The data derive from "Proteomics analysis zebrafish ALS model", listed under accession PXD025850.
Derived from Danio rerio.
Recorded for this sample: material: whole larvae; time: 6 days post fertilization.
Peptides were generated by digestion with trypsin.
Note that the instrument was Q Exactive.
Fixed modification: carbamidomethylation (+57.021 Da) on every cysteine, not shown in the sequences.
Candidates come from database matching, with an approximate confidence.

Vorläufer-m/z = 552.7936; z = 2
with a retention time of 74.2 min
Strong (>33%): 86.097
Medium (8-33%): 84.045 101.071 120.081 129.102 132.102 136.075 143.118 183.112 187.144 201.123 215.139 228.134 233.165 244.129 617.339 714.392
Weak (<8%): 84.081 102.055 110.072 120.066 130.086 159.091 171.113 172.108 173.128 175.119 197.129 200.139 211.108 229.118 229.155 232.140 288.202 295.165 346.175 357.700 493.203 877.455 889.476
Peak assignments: 175.119: y1, 617.339: y5, 714.392: y6, 357.700: y6^2, 877.455: y7, 228.134: b2, 211.108: b2-NH3, 200.139: a2, 346.175: internal-PFT, 86.097: immonium L/I, 120.081: immonium F, 136.075: immonium Y
Putative peptide: LNYPPFTPR
Estimated confidence: 0.95
Modifications: none; Elemental formula: C53H77N13O13; Theoretical neutral mass: 1103.5764 Da; Backbone bonds with an ion: 4 of 8; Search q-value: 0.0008; Protein match: Sucrase-isomaltase, intestinal (si, A0AC58HWA7)